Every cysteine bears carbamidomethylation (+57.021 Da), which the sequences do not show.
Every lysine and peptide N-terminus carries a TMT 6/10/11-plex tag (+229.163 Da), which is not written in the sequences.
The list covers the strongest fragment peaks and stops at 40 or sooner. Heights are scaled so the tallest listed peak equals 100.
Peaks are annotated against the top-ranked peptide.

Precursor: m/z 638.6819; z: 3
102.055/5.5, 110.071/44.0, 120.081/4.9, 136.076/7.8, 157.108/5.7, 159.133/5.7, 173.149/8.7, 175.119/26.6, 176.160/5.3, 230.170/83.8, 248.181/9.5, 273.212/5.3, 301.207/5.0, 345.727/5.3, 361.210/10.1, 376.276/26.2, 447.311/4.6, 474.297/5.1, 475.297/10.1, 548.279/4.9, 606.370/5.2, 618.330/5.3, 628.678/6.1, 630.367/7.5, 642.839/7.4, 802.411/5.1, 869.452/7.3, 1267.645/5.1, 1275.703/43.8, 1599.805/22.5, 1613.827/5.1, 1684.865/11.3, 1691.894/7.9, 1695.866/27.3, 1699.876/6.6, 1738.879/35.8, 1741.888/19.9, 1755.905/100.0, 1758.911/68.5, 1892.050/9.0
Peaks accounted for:
mz,ion
175.119,y1
345.727,y4²⁺
642.839,y9²⁺
1613.827,y12
301.207,b1
630.367,b4
157.108,y1-H2O
1267.645,y9-NH3
273.212,a1
102.055,imm. E
230.170,intact tag
Peptide call: ASLENSLEETKGR with a sodium ion in place of a proton (+21.982 Da); the site is not settled
Est. probability: 0.40
Measured neutral mass: 1913.024 Da

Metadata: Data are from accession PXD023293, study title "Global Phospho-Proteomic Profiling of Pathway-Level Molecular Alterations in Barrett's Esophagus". Taxonomy: Homo sapiens. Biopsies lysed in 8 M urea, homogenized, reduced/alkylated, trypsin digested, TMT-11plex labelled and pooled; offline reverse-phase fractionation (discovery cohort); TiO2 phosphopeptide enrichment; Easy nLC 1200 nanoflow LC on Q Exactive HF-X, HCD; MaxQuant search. Protease: trypsin. Acquired on Q Exactive HF-X. Where isotope peaks gave a fragment's charge, it was converted to its singly charged m/z.